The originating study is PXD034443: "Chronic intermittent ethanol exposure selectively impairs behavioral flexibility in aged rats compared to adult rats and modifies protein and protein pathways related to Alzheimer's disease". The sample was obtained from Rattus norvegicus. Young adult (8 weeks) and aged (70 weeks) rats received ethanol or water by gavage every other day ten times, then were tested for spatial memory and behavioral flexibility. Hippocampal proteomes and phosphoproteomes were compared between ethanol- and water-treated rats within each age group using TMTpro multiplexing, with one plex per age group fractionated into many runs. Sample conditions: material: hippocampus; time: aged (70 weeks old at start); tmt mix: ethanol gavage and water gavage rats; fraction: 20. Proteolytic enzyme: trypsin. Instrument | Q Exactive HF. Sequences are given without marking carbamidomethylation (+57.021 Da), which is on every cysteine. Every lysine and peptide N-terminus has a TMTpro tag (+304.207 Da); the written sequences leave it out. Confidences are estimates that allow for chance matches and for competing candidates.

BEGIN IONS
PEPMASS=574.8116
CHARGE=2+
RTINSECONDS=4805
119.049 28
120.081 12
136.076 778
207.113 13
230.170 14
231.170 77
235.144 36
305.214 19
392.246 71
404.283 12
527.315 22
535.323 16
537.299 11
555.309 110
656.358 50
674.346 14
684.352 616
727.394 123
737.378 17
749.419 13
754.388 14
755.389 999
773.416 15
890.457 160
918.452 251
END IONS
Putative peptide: SYEAYVL [0.95]
Error: +0.1 ppm | Intensity explained: 95% | Neutral mass: 1147.609 Da | Specificity: one end was not made by the enzyme
Annotated peaks:
ion	m/z
y2	231.170
b1	392.246
b2	555.309
b3	684.352
b4	755.389
b5	918.452
b2-H2O	537.299
b4-H2O	737.378
a2	527.315
a3	656.358
a4	727.394
a5	890.457
imm(Y)	136.076
cleaved tag	305.214